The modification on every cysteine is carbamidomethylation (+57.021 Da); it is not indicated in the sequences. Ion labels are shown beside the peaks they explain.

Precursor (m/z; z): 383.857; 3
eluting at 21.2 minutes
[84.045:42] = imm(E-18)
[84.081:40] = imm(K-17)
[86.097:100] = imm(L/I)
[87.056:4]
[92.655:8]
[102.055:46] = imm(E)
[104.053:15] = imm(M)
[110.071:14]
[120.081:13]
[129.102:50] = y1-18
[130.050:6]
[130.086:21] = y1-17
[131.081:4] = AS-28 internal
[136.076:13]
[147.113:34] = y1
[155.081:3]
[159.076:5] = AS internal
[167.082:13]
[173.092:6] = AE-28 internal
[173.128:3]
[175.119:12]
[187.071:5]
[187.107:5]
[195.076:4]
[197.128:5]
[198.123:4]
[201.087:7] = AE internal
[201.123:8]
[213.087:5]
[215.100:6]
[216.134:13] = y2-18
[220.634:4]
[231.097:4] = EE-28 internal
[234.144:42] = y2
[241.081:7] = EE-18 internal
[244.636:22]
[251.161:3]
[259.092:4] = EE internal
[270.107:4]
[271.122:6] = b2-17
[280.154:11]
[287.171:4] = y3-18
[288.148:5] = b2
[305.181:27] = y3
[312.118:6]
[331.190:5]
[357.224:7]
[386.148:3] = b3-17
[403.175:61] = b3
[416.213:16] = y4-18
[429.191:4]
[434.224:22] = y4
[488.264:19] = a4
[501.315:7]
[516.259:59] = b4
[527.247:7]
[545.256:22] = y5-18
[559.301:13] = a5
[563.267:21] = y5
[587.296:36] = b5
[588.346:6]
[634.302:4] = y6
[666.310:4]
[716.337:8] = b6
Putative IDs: {"MRDLAEEASK": 0.99}
Modifications: none
Formula: C46H80N14O18S
Bonds covered: 8 of 9
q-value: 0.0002
From protein: Plectin b (LOC115567390, A0A671WSJ2)
Protein positions: 1850-1859
Protein's organism: Sparus aurata

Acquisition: Sample species: Sparus aurata. Experimental condition: material: skin mucus; treatment: hypoxia. Cleaved with trypsin. Tandem mass spectra were obtained on Q Exactive.